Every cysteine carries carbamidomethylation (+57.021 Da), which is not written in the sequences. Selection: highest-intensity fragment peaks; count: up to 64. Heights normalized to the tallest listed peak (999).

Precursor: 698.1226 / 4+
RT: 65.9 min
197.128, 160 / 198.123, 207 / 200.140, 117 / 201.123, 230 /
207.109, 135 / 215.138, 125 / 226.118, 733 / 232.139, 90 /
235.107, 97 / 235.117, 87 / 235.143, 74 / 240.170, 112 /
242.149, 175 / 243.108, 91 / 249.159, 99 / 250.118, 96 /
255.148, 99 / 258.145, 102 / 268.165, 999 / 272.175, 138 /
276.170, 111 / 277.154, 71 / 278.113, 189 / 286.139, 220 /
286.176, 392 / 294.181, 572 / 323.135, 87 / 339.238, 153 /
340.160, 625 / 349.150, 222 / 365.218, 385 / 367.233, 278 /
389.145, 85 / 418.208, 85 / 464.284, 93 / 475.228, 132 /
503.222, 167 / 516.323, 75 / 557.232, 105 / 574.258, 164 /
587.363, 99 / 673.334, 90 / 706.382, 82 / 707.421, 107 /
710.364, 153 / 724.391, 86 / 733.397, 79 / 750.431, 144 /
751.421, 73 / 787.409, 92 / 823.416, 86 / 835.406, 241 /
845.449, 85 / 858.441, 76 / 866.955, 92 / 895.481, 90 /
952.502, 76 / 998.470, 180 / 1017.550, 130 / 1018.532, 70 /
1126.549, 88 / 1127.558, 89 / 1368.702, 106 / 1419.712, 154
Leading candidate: ALTVPQNYAVAAK(carb)SLSDRFSYVAFK - 30%
Observed mass: 2788.461 Da
Labelled peaks: [(294.181, "y2+"), (365.218, "y3+"), (464.284, "y4+"), (1017.550, "y8+"), (1419.712, "y12+"), (710.364, "y12++"), (866.955, "y15++"), (286.176, "b3+"), (724.391, "b7+"), (276.170, "y2-H2O+"), (277.154, "y2-NH3+"), (787.409, "y13-NH3++"), (858.441, "y15-NH3++"), (268.165, "b3-H2O+"), (367.233, "b4-H2O+"), (706.382, "b7-H2O+"), (242.149, "AVA internal"), (340.160, "PQN internal"), (349.150, "NYA internal"), (503.222, "PQNY internal"), (574.258, "PQNYA internal"), (673.334, "PQNYAV internal")]

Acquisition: Digest: trypsin. MS/MS fragmentation: HCD.